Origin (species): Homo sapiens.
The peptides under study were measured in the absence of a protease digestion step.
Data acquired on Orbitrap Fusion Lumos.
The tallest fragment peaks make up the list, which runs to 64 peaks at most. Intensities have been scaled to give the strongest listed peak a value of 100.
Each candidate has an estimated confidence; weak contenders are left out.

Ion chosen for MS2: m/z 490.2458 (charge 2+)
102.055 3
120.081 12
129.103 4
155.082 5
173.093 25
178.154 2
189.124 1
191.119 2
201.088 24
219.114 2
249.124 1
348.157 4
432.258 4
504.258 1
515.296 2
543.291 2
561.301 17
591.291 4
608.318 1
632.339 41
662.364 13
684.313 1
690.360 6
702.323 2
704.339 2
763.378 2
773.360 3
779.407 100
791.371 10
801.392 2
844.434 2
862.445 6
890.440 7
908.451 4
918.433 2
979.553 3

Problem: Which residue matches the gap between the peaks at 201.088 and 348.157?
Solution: Difference 147.069, in line with phenylalanine (F) (residue mass 147.068).

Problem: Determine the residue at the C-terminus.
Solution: A, that is, alanine.

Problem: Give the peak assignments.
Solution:
  189.124 y2 +VA
  432.258 y4 +RS
  561.301 y5 +E
  632.339 y6 +A
  779.407 y7 +F
  908.451 y8 +E
  201.088 b2 +AE
  348.157 b3 +F
  704.339 b6 +AER
  791.371 b7 +S
  890.440 b8 +V
  543.291 y5-H2O
  773.360 b7-H2O
  173.093 a2
  763.378 a7
  862.445 a8
  191.119 internal FA-CO
  219.114 internal FA
  504.258 internal FAER
  102.055 immonium E
  120.081 immonium F

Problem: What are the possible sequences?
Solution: AEFAERSVA
Probability correct: 99%

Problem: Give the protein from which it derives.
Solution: Tropomyosin beta chain (TPM2, P07951), residues 239 to 247; the same sequence is also encoded elsewhere (other genes: 1).

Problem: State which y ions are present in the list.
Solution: y2, y4, y5, y6, y7 and y8.

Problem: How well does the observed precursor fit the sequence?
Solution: Computed m/z 490.2458, giving 0.0 ppm error.

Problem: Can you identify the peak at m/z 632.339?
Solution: Peak m/z 632.339 -> y6: the last 6 residues (AERSVA), charge 1+.